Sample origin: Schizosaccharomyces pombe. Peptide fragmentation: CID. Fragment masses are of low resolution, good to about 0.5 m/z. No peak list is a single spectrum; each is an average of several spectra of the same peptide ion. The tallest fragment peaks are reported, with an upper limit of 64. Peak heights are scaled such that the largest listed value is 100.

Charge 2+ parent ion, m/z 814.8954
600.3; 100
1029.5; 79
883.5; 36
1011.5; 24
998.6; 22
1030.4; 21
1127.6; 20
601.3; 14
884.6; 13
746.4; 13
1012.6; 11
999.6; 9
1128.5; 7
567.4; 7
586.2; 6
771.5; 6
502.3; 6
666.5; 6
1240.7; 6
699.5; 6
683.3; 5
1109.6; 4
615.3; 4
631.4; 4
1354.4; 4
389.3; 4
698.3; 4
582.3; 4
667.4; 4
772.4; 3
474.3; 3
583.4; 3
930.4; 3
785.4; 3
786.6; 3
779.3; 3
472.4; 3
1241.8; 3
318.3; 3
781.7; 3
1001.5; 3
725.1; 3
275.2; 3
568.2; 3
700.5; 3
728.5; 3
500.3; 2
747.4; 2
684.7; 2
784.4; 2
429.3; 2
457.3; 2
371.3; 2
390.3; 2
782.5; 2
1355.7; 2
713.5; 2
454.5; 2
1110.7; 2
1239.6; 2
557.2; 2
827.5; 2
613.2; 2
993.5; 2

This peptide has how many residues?
The peptide is 15 residues long.

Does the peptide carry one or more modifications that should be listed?
Modifications to report: none.

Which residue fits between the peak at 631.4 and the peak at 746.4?
gap=115.0; residue=aspartate (D); residue mass=115.0

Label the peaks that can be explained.
y(5) (600.3) | b(10) (1029.5) | y(8) (883.5) | b(10)-H2O (1011.5) | y(9) (998.6) | b(10) iso1 (1030.4) | y(10) (1127.6) | y(5) iso1 (601.3) | y(8) iso1 (884.6) | b(7) (746.4) | b(10)-H2O iso1 (1012.6) | y(9) iso1 (999.6) | y(10) iso1 (1128.5) | b(5) (502.3) | y(11) (1240.7) | y(6) (699.5) | y(10)-H2O (1109.6) | b(6) (631.4) | b(4) (389.3) | y(5)-H2O (582.3) | a(5) (474.3) | b(9) (930.4) | y(11) iso1 (1241.8) | b(3) (318.3) | a(10) (1001.5) | y(2) (275.2) | y(6) iso1 (700.5) | b(7) iso1 (747.4) | b(4)-H2O (371.3) | y(3) (390.3) | y(10)-H2O iso1 (1110.7) | b(12) (1239.6)

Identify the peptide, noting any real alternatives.
1) AMDAIEDPSVPLDQK	near certain, 99%

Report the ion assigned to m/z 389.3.
It is b(4) at m/z 389.3: the first 4 residues (AMDA), charge 1+.